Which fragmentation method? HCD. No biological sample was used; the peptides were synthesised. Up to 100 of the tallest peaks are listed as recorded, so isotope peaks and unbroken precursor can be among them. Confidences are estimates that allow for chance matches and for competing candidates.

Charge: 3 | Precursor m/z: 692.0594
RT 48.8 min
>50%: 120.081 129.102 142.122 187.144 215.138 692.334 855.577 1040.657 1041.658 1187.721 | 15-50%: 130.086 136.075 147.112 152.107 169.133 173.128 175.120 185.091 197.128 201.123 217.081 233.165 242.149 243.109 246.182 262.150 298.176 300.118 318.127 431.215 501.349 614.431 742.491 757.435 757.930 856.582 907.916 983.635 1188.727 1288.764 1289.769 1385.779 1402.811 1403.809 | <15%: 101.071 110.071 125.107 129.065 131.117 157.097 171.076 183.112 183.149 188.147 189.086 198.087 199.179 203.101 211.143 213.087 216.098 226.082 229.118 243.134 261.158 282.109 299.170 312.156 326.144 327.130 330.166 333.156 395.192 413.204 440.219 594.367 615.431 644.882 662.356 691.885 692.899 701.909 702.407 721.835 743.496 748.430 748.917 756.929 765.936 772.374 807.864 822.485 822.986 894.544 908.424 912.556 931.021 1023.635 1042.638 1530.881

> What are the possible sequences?
LTTDLQNTFGQLQLRVVK, 0.99

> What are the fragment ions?
101.071 imm Q, 120.081 imm F, 129.102 y1-H2O+, 130.086 y1-NH3+, 147.112 y1+, 173.128 y3++, 185.091 TT-H2O internal, 187.144 a2+, 188.147 a2+ isotope, 189.086 TD-CO internal, 197.128 b2-H2O+, 198.087 NT-H2O internal, 201.123 DL-CO internal, 203.101 TT internal, 215.138 b2+, 216.098 NT internal, 217.081 TD internal, 229.118 DL internal, 242.149 LQ internal, 243.109 QN internal, 246.182 y2+, 298.176 b3-H2O+, 299.170 GQL internal, 300.118 TTD-H2O internal, 312.156 TDL-H2O internal, 318.127 TTD internal, 330.166 TDL internal, 333.156 FGQ internal, 413.204 b4-H2O+, 431.215 b4+, 501.349 y4+, 594.367 y10++, 614.431 y5+, 615.431 y5+ isotope, 644.882 y11++, 701.909 y12++, 702.407 y12++ isotope, 742.491 y6+, 743.496 y6+ isotope, 756.929 y13-H2O++, 757.435 y13-NH3++, 757.930 y13-NH3++ isotope, 765.936 y13++, 822.485 y14++, 822.986 y14++ isotope, 855.577 y7+, 856.582 y7+ isotope, 983.635 y8+, 1023.635 y9-NH3+, 1040.657 y9+, 1041.658 y9+ isotope, 1187.721 y10+, 1188.727 y10+ isotope, 1288.764 y11+, 1289.769 y11+ isotope, 1385.779 y12-NH3+, 1402.811 y12+, 1403.809 y12+ isotope, 1530.881 y13+

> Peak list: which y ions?
y1, y2, y3, y4, y5, y6, y7, y8, y9, y10, y11, y12, y13 and y14.

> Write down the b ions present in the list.
b2 and b4.

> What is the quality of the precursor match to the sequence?
Calculation gives m/z 692.0600, hence an error of -0.9 ppm.

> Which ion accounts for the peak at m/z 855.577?
mz=855.577; ion=y7+; description=the last 7 residues (LQLRVVK), charge 1+